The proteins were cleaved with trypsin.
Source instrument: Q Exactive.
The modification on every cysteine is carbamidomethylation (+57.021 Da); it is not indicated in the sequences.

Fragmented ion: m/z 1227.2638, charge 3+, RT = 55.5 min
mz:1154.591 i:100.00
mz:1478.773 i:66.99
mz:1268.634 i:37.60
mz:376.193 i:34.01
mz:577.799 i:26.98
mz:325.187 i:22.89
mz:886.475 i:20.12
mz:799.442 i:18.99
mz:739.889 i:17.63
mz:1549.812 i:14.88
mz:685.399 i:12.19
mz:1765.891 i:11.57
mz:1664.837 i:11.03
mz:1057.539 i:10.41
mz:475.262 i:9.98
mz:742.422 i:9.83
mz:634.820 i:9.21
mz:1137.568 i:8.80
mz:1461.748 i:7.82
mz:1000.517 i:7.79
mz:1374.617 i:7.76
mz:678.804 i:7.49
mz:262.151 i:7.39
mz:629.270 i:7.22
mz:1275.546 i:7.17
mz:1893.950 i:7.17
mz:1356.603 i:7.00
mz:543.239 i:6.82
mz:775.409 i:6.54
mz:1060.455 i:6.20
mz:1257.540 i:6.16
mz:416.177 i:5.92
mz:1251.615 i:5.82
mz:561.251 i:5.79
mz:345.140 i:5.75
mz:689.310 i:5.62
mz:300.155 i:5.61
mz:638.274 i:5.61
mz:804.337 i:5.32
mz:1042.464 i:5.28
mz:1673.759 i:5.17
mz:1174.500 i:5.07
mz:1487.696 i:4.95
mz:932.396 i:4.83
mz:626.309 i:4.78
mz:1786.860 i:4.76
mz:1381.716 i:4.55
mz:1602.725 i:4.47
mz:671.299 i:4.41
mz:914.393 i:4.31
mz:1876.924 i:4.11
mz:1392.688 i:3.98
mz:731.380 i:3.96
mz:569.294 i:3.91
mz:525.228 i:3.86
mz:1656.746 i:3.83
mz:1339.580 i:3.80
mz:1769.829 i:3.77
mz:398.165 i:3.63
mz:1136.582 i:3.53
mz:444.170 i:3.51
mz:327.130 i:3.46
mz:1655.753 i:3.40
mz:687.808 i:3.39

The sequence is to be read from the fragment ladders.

For the precursor at m/z 1227.2638 in charge state 3+, the neutral mass is 3678.770 Da.

y series read C-terminus first; origin at water plus a proton (19.018):
y2 262.151: +243.133 = a gap (could be D + K, or R + S, in either order)
y3 376.193: +114.042 = N
y4 475.262: +99.069 = V
y6 685.399: +210.137 = a gap (could be L/I + P, in either order)
y7 742.422: +57.023 = G
y8 799.442: +57.020 = G
y9 886.475: +87.033 = S
y10 1000.517: +114.042 = N
y11 1057.539: +57.022 = G
y12 1154.591: +97.052 = P
y13 1268.634: +114.043 = N
y14 1381.716: +113.082 = L/I
y15 1478.773: +97.057 = P
y16 1549.812: +71.039 = A
y17 1664.837: +115.025 = D
y18 1765.891: +101.054 = T
y19 1893.950: +128.059 = Q
The whole peptide (MH+) lies 1785.83 above the last y ion, matching a stretch that the mass alone does not identify

b series, read from the N-terminus, beginning at a proton (1.007):
b 561.251: +560.244 = a stretch that the mass alone does not identify
b 689.310: +128.059 = Q
b 804.337: +115.027 = D
b 932.396: +128.059 = Q
b 1060.455: +128.059 = Q
b 1174.500: +114.045 = N
b 1275.546: +101.046 = T
b 1374.617: +99.071 = V
b 1487.696: +113.079 = L/I
b 1602.725: +115.029 = D
b 1673.759: +71.034 = A
b 1786.860: +113.101 = L/I

So far the sequence reads (560.244 Da)QDQQNTVLDALQTDAPLNPGNSGG(210.137 Da)VN(243.133 Da), with masses in place of the unread parts. Mass does not tell L from I, so L stands for either.

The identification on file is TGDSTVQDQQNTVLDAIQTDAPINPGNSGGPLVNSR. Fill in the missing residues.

The gap of 560.244 is TGDSTV, calculated 560.244.
The gap of 210.137 is PL, calculated 210.137.
The gap of 243.133 is SR, calculated 243.133.
The whole peptide comes to 3678.772 Da, against 3678.770 measured.

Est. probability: 0.99
Identified fragments: 262.151 (y2+), 300.155 (int LDA), 325.187 (int PIN), 327.130 (int QTD-H2O), 345.140 (int QTD), 376.193 (y3+), 416.177 (int QTDA), 444.170 (b5-H2O+), 475.262 (y4+), 543.239 (b6-H2O+), 561.251 (b6+), 577.799 (y12++), 626.309 (y13-NH3++), 634.820 (y13++), 671.299 (b7-H2O+), 685.399 (y6+), 689.310 (b7+), 731.380 (y15-NH3++), 739.889 (y15++), 742.422 (y7+), 775.409 (y16++), 799.442 (y8+), 804.337 (b8+), 886.475 (y9+), 914.393 (b9-H2O+), 932.396 (b9+), 1000.517 (y10+), 1057.539 (y11+), 1060.455 (b10+), 1136.582 (y12-H2O+), 1137.568 (y12-NH3+), 1154.591 (y12+), 1174.500 (b11+), 1251.615 (y13-NH3+), 1257.540 (b12-H2O+), 1268.634 (y13+), 1275.546 (b12+), 1356.603 (b13-H2O+), 1374.617 (b13+), 1381.716 (y14+), 1461.748 (y15-NH3+), 1478.773 (y15+), 1487.696 (b14+), 1549.812 (y16+), 1602.725 (b15+), 1655.753 (b16-H2O+), 1656.746 (b16-NH3+), 1664.837 (y17+), 1673.759 (b16+), 1765.891 (y18+), 1769.829 (b17-NH3+), 1786.860 (b17+), 1876.924 (y19-NH3+), 1893.950 (y19+)